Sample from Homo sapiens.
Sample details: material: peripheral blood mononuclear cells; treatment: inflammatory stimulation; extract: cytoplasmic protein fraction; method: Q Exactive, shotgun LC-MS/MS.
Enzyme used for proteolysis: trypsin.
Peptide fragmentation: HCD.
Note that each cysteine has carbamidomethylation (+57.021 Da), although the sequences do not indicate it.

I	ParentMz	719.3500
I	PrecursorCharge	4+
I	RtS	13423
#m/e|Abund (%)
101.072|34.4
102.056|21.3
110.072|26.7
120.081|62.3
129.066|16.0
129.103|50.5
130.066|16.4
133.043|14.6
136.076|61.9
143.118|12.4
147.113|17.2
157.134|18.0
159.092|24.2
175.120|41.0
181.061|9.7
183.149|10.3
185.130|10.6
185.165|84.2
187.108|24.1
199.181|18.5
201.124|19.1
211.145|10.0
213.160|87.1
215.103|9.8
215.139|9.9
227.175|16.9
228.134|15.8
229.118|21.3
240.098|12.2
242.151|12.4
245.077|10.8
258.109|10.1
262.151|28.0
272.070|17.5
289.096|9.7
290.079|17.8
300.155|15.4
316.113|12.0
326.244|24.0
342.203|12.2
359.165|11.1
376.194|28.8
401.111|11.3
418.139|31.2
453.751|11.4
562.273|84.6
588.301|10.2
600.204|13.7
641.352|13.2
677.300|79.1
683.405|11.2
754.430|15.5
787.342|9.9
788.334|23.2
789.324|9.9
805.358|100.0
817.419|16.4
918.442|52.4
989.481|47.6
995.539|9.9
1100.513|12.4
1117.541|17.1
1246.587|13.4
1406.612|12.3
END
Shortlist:
1. VLILDEATSALDVQCEQALQDWNSR [fairly high]
Chemical formula: C122H196N34O44S
Mass error: -5.4 ppm
Explained intensity: 75%
Bond coverage: 14 of 24
Species: Homo sapiens
Neutral mass: 2873.371 Da
Interpreted peaks:
y1	175.120
y2	262.151
y3	376.194
y4	562.273
y5	677.300
y6	805.358
y7	918.442
y8	989.481
y9	1117.541
y10	1246.587
y11	1406.612
b2	213.160
b3	326.244
b7	754.430
y3-NH3	359.165
y6-H2O	787.342
y6-NH3	788.334
y9-NH3	1100.513
b10-H2O	995.539
a2	185.165
internal AL-CO	157.134
internal AL	185.130
internal DV-CO	187.108
internal LI-CO	199.181
internal LD-CO	201.124
internal DV	215.103
internal LI	227.175
internal VQ	228.134
internal LD	229.118
internal EQ-H2O	240.098
internal LQ	242.151
internal DE	245.077
internal EQ	258.109
internal CE-H2O	272.070
internal QC	289.096
internal CE	290.079
internal ALD	300.155
internal DEA	316.113
internal ILD	342.203
internal QCE	418.139
Imm-Q	101.072
Imm-E	102.056
Imm-C(cam)	133.043
Imm-W	159.092